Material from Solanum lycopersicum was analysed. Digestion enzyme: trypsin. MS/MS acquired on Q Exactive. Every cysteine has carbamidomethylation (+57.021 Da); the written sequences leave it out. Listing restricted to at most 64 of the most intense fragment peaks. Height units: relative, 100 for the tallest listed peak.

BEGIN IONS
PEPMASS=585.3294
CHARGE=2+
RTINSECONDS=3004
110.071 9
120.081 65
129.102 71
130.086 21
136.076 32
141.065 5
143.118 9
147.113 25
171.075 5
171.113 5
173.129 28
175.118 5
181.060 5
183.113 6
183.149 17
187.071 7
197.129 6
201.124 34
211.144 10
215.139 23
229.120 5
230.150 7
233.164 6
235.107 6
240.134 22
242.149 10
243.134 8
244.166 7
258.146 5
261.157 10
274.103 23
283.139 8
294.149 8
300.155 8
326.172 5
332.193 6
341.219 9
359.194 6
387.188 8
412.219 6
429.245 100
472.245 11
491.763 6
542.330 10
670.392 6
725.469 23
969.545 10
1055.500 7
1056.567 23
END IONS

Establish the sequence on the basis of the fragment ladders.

Precursor (2+) at m/z 585.3294: neutral mass 1168.644 Da.

With water plus a proton (19.018) as the starting point, the y ladder from the C-terminus reads:
y1 147.113: +128.095 = K
y2 261.157: +114.044 = N
y3 332.193: +71.036 = A
y4 429.245: +97.052 = P
y5 542.330: +113.085 = L/I
y6 670.392: +128.062 = Q
y? 969.545: +299.153 = a gap that may be L/I + W (this step gives no order)
y? 1056.567: +87.022 = S
The whole peptide (MH+) lies 113.08 above the last y ion, matching L/I

In the b series, reading runs from the N-terminus and begins at a proton (1.007):
b2 201.124: +200.117 = a gap that may be L/I + S, or T + V (this step gives no order)
b3 258.146: +57.022 = G
b4 387.188: +129.042 = E

Between the cleavages of b 387.188 and y 670.392, by the precursor mass: 113.08 = L/I

ISGEIQLPANK is the matched peptide, and its calculated mass is 1168.645 Da. Telling L from I takes more than these masses.

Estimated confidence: 99%
Fragment annotation: 129.102: y1-H2O, 130.086: y1-NH3, 147.113: y1, 173.129: a2, 183.113: b2-H2O, 183.149: int. LP-CO, 187.071: int. GE, 201.124: b2, 211.144: int. LP, 215.139: int. EI-CO, 230.150: a3, 240.134: b3-H2O, 242.149: int. IQ, 243.134: int. EI, 258.146: b3, 261.157: y2, 274.103: int. SGE, 283.139: int. PAN, 300.155: int. GEI, 332.193: y3, 359.194: a4, 387.188: b4, 412.219: y4-NH3, 429.245: y4, 542.330: y5, 670.392: y6, 969.545: y9, 1056.567: y10